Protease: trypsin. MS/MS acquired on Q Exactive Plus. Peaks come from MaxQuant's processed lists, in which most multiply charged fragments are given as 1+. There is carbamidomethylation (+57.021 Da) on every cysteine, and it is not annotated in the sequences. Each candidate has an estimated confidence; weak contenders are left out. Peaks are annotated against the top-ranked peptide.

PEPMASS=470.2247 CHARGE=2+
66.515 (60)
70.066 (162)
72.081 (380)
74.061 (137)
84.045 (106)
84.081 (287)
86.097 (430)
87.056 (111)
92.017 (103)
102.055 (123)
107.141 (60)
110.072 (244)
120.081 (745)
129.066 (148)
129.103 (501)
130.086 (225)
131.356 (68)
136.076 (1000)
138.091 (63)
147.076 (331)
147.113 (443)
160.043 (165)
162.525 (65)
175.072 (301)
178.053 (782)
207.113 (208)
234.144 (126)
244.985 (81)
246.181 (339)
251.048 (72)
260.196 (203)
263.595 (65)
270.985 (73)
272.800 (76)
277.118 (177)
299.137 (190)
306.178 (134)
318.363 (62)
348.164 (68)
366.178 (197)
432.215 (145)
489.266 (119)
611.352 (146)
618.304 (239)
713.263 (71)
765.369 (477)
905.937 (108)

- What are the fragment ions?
  imm. E-H2O 84.045, imm. K-NH3 84.081, imm. L/I 86.097, imm. N 87.056, imm. E 102.055, imm. F 120.081, y1-H2O 129.103, y1-NH3 130.086, a2 147.076, y1 147.113, b2 175.072, y2 260.196, y4 489.266, y5 618.304, y6 765.369

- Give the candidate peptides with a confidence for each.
  SSFENDLK
P(correct): 0.99
Not ruled out: none found

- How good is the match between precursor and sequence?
  Computed m/z 470.2245, giving +0.3 ppm error.